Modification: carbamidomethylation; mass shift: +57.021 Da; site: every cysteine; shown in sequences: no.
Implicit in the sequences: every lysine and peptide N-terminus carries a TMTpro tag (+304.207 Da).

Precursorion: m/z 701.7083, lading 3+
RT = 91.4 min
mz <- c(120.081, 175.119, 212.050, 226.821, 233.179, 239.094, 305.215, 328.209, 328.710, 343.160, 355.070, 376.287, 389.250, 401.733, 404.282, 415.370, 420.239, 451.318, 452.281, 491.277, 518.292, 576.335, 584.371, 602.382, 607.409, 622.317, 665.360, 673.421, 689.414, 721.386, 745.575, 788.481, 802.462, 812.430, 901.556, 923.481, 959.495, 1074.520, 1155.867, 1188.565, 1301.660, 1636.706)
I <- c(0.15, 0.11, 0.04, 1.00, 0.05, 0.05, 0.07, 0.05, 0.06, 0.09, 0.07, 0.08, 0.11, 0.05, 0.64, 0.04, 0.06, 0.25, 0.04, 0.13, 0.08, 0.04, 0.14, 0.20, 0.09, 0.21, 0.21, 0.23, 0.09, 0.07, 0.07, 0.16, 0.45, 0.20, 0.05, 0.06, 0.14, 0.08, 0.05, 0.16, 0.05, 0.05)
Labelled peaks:
ion	m/z
y1 +R	175.119
y3 +TI	389.250
y4 +E	518.292
y5 +F	665.360
y6 +F	812.430
y7 +F	959.495
y8 +D	1074.520
y9 +N	1188.565
y10 +L	1301.660
b1 +V	404.282
b3 +PT	602.382
b4 +A	673.421
b5 +E	802.462
b3-18	584.371
a1	376.287
int LND	343.160
imm. F	120.081
intact tag	305.215
Putative peptide: VPTAELNDFFFETIR [0.99]
Modifications: only the fixed ones
Theoretical neutral mass: 2102.1009 Da
Error: +1.0 ppm
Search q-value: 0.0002
Protein match: GTPase Der (engA, Q6MLR3)
Precursor neutral mass: 2102.103 Da
Stretches of unproven order: P2-T3, T13-I14

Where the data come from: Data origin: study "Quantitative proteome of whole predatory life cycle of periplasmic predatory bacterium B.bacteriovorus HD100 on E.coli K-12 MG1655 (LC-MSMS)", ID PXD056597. Biological source: Bdellovibrio bacteriovorus HD100. Experimental condition: strain: HD100 and K-12 MG1655; material: cell pellet; genotype: wild type; medium: Ca/HEPES buffer. The digest was prepared with trypsin. Instrument = Orbitrap Fusion Lumos.